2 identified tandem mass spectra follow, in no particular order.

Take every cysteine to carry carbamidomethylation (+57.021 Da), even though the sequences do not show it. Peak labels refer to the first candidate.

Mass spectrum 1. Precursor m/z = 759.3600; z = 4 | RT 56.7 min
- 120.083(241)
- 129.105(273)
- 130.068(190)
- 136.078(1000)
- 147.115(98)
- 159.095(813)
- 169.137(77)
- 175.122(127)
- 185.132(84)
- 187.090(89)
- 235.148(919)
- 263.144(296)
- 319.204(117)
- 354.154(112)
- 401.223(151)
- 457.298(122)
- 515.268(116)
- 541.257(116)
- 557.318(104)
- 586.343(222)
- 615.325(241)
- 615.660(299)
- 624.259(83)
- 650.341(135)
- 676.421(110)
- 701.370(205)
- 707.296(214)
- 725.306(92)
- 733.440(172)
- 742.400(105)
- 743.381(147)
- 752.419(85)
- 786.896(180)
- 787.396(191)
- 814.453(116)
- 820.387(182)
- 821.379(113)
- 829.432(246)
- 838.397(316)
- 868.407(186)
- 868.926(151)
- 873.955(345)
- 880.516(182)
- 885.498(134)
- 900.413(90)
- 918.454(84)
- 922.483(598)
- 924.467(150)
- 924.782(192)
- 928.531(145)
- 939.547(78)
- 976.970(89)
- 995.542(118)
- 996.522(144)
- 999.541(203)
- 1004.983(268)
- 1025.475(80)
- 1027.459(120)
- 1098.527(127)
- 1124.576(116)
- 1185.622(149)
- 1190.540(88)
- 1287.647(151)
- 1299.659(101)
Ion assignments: y1 147.115; y3 319.204; y6 676.421; y7 733.440; y8 880.516; y9 995.542; y10 1124.576; y11 1287.647; y15^2 873.955; y16^2 922.483; y16^3 615.325; b2 263.144; b9 1190.540; y1-18 129.105; a2 235.148; internal PPSFK 557.318; immonium F 120.083; immonium Y 136.078; y16^3 isotope 615.660
Peptide: YVEFMKDNYPPSFKYEDFGPLFTAK selected as M+1 (85%)
Elemental formula: C146H201N29O40S
Share of listed intensity explained: 43%
From protein: Plasma alpha-L-fucosidase (FUCA2, Q9BTY2)
Order taken from the database: Y1-V2, E3-Y9, P11-K14, P20-F22, T23-A24

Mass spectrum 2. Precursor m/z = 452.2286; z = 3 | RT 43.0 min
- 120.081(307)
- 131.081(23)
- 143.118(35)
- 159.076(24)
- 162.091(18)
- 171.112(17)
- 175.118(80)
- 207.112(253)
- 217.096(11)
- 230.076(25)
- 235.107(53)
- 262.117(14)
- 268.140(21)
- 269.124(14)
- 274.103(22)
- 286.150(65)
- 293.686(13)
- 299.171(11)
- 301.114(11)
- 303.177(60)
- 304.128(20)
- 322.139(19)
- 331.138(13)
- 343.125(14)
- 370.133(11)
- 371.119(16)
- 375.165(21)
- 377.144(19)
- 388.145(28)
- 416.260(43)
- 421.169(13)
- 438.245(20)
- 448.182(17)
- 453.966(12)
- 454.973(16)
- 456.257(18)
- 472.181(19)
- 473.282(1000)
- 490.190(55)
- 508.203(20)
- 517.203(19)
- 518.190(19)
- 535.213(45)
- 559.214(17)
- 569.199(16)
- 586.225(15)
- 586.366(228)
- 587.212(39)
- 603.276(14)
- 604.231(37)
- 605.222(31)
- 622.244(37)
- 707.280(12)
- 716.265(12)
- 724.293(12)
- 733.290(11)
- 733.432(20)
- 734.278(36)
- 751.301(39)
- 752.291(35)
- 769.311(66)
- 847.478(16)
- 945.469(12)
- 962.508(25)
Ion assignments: y1 175.118; y2 303.177; y3 416.260; y4 473.282; y5 586.366; y5^2 293.686; y6 733.432; y7 847.478; y8 962.508; b2 235.107; b3 322.139; b5 508.203; b6 622.244; b7 769.311; y2-17 286.150; y4-17 456.257; y8-17 945.469; b2-18 217.096; b3-18 304.128; b4-18 375.165; b5-18 490.190; b6-18 604.231; b6-17 605.222; b7-18 751.301; b7-17 752.291; a2 207.112; internal SA-28 131.081; internal IG-28 143.118; internal SA 159.076; internal IG 171.112; internal DN 230.076; internal NF 262.117; internal SAD 274.103; internal GIQ 299.171; internal ADN 301.114; internal DNF 377.144; internal SADN 388.145; internal FSAD 421.169; internal ADNF 448.182; immonium F 120.081
Peptide: SFSADNFIGIQR (99%)
Elemental formula: C60H91N17O19
Precursor mass error: -2.8 ppm
Share of listed intensity explained: 87%
From protein: Cyclin-Y-like protein 1 (CCNYL1, Q8N7R7)
Order taken from the database: S1-F2

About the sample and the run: Material from Homo sapiens was analysed. Proteins were cut into peptides with trypsin. The spectra were recorded with HCD fragmentation.